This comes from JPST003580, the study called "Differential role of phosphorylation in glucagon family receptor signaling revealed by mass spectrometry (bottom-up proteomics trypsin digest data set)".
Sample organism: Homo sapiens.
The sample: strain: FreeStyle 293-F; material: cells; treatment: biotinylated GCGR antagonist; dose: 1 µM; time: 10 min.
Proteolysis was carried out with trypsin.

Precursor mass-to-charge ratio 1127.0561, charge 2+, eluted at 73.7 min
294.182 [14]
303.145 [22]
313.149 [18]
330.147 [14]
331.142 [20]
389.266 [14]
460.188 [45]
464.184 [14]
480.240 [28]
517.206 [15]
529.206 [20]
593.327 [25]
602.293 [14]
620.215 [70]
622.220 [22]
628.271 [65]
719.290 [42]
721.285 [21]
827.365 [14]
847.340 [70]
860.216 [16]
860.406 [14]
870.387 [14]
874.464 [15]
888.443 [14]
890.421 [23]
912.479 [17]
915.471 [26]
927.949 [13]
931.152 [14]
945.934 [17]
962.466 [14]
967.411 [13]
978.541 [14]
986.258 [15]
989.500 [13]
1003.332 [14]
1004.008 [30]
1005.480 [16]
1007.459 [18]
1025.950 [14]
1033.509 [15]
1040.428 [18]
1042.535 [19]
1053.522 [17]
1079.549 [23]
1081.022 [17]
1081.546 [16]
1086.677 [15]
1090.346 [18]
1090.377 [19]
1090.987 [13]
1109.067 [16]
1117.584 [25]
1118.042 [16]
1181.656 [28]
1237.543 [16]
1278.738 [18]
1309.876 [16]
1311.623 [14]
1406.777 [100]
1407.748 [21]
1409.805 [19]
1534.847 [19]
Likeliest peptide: (+57.02)-C(+57.02)IEC(+57.02)VQPQSLQFIIDAFK
How sure: 0.75
Competing matches: something unlisted, 0.25
Measured neutral mass: 2252.098 Da
Fragment annotation:
ion	m/z
y2	294.18
y4	480.24
y5	593.33
y10	1181.66
y12	1406.78
y13	1534.85
b2	331.14
b3	460.19
b4	620.22
b5	719.29
b6	847.34
a2	303.15
p-H2O++	1118.04
int(PQS)	313.15
int(EC(+57.02)VQ)	517.21